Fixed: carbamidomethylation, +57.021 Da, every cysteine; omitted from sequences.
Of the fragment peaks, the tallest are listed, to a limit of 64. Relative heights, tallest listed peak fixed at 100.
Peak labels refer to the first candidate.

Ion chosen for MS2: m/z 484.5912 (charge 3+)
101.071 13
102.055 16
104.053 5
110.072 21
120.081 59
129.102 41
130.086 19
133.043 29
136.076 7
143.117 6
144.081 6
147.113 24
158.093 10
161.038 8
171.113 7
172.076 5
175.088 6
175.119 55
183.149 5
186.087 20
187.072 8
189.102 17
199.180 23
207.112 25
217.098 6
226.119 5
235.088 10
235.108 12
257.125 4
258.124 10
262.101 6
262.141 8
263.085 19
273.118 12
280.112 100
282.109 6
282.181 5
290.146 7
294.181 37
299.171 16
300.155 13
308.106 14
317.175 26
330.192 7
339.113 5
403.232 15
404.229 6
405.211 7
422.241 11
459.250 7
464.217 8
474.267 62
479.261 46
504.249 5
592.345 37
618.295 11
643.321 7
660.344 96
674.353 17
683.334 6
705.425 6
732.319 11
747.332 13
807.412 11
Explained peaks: 147.113 [y1], 294.181 [y2], 422.241 [y3], 479.261 [y4], 592.345 [y5], 705.425 [y6], 504.249 [b4], 618.295 [b5], 747.332 [b6], 129.102 [y1-H2O], 130.086 [y1-NH3], 404.229 [y3-H2O], 405.211 [y3-NH3], 683.334 [b6-CH4SO], 299.171 [int(LGQ)], 101.071 [imm(Q)], 102.055 [imm(E)], 104.053 [imm(M)], 120.081 [imm(F)]
Assignment: M(ox)DKINELLGQFK
Estimated confidence: 99%
Could also be: none found
Molecular formula: C64H106N16O20S
Calculated mass: 1450.7490 Da
Error: +1.9 ppm
Bond coverage: 8 of 11
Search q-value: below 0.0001
Protein: (R)-2-hydroxyglutaryl-CoA dehydratase subunit beta (hgdB, A0A0B7GRP3)
Residues: 1-12
Neutral mass: 1450.752 Da
Residues whose order the peaks leave open: M1-I4
Probably mixed in: CFWALDR/2 at m/z 484.23, with 175.119 [y1], 290.146 [y2], 308.106 [b2], 403.232 [y3], 474.267 [y4], 660.344 [y5], 807.412 [y6]

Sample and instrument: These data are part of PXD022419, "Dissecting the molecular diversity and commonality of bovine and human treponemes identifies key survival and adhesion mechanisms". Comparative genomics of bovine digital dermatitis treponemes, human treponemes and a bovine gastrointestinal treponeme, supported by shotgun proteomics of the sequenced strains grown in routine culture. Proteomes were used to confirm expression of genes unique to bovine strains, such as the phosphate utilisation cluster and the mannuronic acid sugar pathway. Sample conditions: material: cell pellet. The digesting enzyme was trypsin. Recorded on Q Exactive.